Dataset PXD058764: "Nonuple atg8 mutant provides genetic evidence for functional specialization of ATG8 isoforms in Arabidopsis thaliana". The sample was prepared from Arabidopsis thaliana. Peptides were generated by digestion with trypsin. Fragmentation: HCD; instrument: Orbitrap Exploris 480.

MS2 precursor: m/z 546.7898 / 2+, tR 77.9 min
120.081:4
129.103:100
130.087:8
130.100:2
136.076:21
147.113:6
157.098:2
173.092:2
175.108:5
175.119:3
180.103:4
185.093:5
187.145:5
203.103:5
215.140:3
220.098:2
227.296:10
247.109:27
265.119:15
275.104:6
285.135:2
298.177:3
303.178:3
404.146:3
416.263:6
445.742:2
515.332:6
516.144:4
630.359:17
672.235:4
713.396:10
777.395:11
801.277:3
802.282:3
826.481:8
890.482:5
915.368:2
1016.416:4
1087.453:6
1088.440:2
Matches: {"TTLM(ox)DVLAGR": "99%"}
Mods: oxidation on M4; Molecular formula: C45H81N13O16S; Bonds covered: 7 of 9; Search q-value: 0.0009; Residues the ladder does not order: A8-G9
Interpreted peaks:
175.108: a2
175.119: y1
185.093: b2-H2O
203.103: b2
298.177: b3-H2O
303.178: y3
416.263: y4
445.742: y8++
515.332: y5
630.359: y6
713.396: y7-CH4SO
777.395: y7
826.481: y8-CH4SO
890.482: y8